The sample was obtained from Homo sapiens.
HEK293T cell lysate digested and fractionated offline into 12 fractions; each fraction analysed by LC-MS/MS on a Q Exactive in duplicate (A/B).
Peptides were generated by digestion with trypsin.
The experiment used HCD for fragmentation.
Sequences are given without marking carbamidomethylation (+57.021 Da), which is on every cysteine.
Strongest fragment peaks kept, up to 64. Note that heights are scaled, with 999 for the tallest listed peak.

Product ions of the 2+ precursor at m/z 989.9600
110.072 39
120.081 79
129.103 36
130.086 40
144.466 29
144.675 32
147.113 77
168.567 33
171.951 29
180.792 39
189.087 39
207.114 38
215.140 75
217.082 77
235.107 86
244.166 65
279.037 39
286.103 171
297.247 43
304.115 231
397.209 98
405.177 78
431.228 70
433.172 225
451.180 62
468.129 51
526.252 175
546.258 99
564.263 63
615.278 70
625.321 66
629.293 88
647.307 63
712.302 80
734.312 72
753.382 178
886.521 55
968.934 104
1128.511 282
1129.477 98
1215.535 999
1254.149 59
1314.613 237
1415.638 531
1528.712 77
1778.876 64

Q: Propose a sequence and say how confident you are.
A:
- TDSFLTVSSCQQVESYK	99%

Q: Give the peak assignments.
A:
| m/z | ion |
|---|---|
| 120.081 | imm F |
| 129.103 | y1-H2O+ |
| 130.086 | y1-NH3+ |
| 147.113 | y1+ |
| 189.087 | a2+ |
| 207.114 | int SF-CO |
| 215.140 | int LT |
| 217.082 | b2+ |
| 235.107 | int SF |
| 286.103 | b3-H2O+ |
| 304.115 | b3+ |
| 397.209 | y3+ |
| 433.172 | b4-H2O+ |
| 451.180 | b4+ |
| 526.252 | y4+ |
| 546.258 | b5-H2O+ |
| 564.263 | b5+ |
| 625.321 | y5+ |
| 647.307 | b6-H2O+ |
| 753.382 | y6+ |
| 1128.511 | y9+ |
| 1215.535 | y10+ |
| 1314.613 | y11+ |
| 1415.638 | y12+ |
| 1528.712 | y13+ |

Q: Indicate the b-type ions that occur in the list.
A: b2, b3, b4 and b5.

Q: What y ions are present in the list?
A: y1, y3, y4, y5, y6, y9, y10, y11, y12 and y13.

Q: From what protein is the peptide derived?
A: Protein PTHB1 (BBS9, Q3SYG4), residues 190 to 206.